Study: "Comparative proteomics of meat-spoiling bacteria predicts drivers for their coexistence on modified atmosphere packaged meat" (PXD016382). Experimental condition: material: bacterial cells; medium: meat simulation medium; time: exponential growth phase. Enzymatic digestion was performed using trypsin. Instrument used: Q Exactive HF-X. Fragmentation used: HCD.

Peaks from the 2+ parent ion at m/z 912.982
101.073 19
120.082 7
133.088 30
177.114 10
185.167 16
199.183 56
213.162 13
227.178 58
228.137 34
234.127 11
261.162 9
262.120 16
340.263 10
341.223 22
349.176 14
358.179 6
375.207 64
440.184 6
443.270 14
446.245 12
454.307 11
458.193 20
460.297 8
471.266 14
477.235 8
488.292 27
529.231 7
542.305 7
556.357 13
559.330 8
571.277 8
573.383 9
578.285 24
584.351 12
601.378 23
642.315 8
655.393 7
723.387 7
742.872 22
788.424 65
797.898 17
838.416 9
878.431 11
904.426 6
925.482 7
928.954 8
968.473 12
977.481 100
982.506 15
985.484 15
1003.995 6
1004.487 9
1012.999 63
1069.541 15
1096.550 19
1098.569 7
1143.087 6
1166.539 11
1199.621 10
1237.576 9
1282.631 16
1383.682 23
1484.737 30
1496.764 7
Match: IVQPGMTLFDTATQFR (0.90)
Modified residues: none | Elemental formula: C82H129N21O24S | Calculated mass: 1823.9240 Da | Explained intensity: 17% | Taxon: Leuconostoc gelidum | Precursor neutral mass: 1823.949 Da | Residues whose order the peaks leave open: I1-V2, P4-M6, T11-R16
Fragment assignments:
723.39	y6
838.42	y7
985.48	y8
1098.57	y9
1199.62	y10
1484.74	y13
742.87	y13(2+)
213.16	b2
341.22	b3
797.90	y14-H2O(2+)
185.17	a2
101.07	imm. Q
120.08	imm. F